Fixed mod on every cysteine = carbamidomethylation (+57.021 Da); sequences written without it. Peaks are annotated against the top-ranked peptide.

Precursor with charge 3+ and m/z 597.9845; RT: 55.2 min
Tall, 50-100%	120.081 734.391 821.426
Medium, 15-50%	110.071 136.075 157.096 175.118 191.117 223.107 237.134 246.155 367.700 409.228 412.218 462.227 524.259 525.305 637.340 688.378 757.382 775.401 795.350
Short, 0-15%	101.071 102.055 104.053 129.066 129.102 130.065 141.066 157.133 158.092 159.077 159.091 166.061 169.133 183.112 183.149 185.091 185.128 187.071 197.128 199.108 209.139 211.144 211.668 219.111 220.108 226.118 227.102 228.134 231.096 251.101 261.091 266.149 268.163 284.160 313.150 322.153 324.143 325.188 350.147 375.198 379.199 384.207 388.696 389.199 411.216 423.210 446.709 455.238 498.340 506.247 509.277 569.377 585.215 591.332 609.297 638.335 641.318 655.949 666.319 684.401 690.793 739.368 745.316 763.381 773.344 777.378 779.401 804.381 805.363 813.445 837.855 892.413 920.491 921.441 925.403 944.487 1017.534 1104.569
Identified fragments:
mz,ion
175.118,y1
409.228,y3
524.259,y4
637.340,y5
734.391,y6
367.700,y6++
821.426,y7
411.216,y7++
920.491,y8
1017.534,y9
509.277,y9++
1104.569,y10
185.091,b2
313.150,b3
412.218,b4
525.305,b5
775.401,b7
158.092,y1-NH3
506.247,y4-H2O
757.382,b7-H2O
157.096,a2
266.149,internal SPV-H2O
284.160,internal SPV
325.188,internal PQV
350.147,internal S[+27.9949]PH
101.071,imm(Q)
110.071,imm(H)
136.075,imm(Y)
638.335,y5 isotope
Match: SPQVLYSPVSPLS[+27.9949]PHR
Posterior probability: 90%
Formula: C81H126N22O24; Calculated mass: 1790.9315 Da; Cleavages seen: 13 of 15; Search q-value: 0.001; Order not shown by the fragments: S1-P2, P14-H15

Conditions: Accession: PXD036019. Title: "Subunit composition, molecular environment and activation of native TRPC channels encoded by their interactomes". Species listed for the study: Mus musculus and Rattus norvegicus. Recorded for this sample: material: brain plasma membrane-enriched fraction; genotype: TRPC1 knockout; treatment: affinity purification with anti-TRPC1 antibodies (1A+1B); extract: solubilised in ComplexioLyte CL-91. Proteolytic enzyme: trypsin.